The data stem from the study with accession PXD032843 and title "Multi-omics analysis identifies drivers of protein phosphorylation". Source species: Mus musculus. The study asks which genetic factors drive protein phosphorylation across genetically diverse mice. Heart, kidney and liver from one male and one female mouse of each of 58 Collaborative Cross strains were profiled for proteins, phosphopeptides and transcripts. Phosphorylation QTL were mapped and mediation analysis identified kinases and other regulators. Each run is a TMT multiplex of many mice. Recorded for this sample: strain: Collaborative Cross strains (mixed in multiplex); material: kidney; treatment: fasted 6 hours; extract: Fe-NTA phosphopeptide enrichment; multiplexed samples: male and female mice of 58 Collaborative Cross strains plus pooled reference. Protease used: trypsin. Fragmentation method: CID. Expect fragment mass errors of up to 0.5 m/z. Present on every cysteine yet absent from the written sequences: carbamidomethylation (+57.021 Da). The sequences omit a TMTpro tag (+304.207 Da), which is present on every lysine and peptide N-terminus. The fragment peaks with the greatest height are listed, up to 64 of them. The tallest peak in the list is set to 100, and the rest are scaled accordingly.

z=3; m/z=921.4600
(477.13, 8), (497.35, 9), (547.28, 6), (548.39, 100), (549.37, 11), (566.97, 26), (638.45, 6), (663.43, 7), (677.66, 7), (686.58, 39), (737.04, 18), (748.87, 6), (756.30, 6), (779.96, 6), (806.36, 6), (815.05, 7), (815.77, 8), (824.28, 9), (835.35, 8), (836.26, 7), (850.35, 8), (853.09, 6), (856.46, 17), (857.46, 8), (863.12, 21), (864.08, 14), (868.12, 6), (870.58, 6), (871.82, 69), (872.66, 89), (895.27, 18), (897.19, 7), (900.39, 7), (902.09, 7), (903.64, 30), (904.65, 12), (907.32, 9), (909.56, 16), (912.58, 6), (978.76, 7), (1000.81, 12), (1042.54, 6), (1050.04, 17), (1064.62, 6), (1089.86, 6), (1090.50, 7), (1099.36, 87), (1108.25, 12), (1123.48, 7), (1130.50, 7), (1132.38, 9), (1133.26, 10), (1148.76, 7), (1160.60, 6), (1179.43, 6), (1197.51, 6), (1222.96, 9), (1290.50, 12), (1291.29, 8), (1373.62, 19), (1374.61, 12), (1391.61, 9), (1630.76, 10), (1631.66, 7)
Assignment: AAS(+79.97)AAGAS(+79.97)PAATPAAPESGTIPK (90%)
Elemental formula: C101[13C]14H192N26[15N]4O43P2; Intensity explained: 44%; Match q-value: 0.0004; Source protein: Alkyldihydroxyacetonephosphate synthase, peroxisomal (Agps, Q8C0I1); Species: Mus musculus; Precursor neutral mass: 2761.358 Da; Residues whose order the peaks leave open: A1-A5, G6-A11, P13-A15, P16-G19, T20-I21, P22-K23
Explained peaks: 548.39 = y2 | 566.97 = y8(2+) | 686.58 = y11(2+) | 737.04 = y12(2+) | 756.30 = b5 | 1290.50 = b11 | 1391.61 = b12 | 1630.76 = b15 | 1000.81 = b19(2+) | 1108.25 = b21(2+) | 1130.50 = b9-H2O | 1373.62 = b12-H2O | 1042.54 = b20-H2O(2+) | 1099.36 = b21-H2O(2+) | 815.77 = b15(2+) or b16-H3PO4(2+) | 856.46 = y15(2+) or a7 | 549.37 = y2 iso1 | 1374.61 = b12-H2O iso1 | 1631.66 = b15 iso1